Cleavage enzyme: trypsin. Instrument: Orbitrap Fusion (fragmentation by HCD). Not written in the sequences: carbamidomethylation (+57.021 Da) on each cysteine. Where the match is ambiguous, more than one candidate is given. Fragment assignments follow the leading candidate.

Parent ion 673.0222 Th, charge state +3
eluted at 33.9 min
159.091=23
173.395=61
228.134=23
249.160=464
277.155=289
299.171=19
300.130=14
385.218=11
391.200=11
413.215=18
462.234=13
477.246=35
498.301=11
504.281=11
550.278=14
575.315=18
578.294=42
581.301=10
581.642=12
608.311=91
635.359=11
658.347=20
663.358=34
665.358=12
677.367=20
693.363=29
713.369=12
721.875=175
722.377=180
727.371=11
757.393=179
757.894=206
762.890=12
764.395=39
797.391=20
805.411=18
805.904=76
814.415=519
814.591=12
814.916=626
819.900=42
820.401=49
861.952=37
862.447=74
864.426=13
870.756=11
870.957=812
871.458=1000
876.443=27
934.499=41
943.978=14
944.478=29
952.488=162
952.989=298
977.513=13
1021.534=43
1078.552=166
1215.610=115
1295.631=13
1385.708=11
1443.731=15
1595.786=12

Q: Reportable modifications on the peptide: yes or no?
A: The answer is no.

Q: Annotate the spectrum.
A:
y4 477.246
y5 578.294
y6 677.367
y7 764.395
y9 934.499
y10 1021.534
y11 1078.552
y12 1215.610
y12 2+ 608.311
y14 1385.708
y14 2+ 693.363
y15 2+ 721.875
y16 2+ 757.393
y18 2+ 870.957
y19 2+ 952.488
b2 277.155
b4 504.281
b5 575.315
y18-H2O 2+ 861.952
y18-NH3 2+ 862.447
y19-NH3 2+ 943.978
a2 249.160
internal IN 228.134
internal INA 299.171
internal NAGG 300.130
internal YIN 391.200
internal YINA 462.234
immonium W 159.091
y15 2+ isotope 722.377
y16 2+ isotope 757.894
y18 2+ isotope 871.458
y19-NH3 2+ isotope 944.478
y19 2+ isotope 952.989

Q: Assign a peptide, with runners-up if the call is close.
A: LYINAGGIHGSGLSVTSGWK
Probability correct: 99%
Alternatives: none in contention

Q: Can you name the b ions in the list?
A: b2, b4 and b5.

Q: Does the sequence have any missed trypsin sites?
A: Count: 0.

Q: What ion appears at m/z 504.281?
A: Peak at m/z 504.281, assigned b4: the first 4 residues (LYIN), charge 1+.